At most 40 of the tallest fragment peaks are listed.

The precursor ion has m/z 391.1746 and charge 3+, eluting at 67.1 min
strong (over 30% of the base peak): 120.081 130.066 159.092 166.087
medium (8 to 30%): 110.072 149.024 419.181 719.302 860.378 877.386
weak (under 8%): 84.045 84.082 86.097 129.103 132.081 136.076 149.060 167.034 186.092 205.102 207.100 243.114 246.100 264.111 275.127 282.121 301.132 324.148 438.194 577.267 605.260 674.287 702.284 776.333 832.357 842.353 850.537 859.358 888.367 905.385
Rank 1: GSHHWNWTF [confident, 99%]
PTMs: none | Calculated mass: 1170.4995 Da | Precursor mass error: +2.1 ppm | Intensity explained: 60% | Cleavages seen: 6 of 8 | From protein: Sodium/hydrogen exchanger 1 (SLC9A1, P19634) | Residues: 405-413 | Protein's organism: Homo sapiens | Neutral mass: 1170.502 Da
Assigned peaks:
166.087,y_1
282.121,b_3
419.181,b_4
605.260,b_5
719.302,b_6
905.385,b_7
264.111,b_3-H2O
702.284,b_6-NH3
577.267,a_5
877.386,a_7
275.127,int(HH)
301.132,int(WN)
324.148,int(HW)
110.072,immonium H
120.081,immonium F
159.092,immonium W

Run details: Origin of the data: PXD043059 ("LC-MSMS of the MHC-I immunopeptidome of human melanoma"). Taxon: Homo sapiens. Sample conditions: extract: MHC class I immunoprecipitated peptides. Take into account that no protease digestion was applied to these peptides. Spectra were acquired on orbitrap.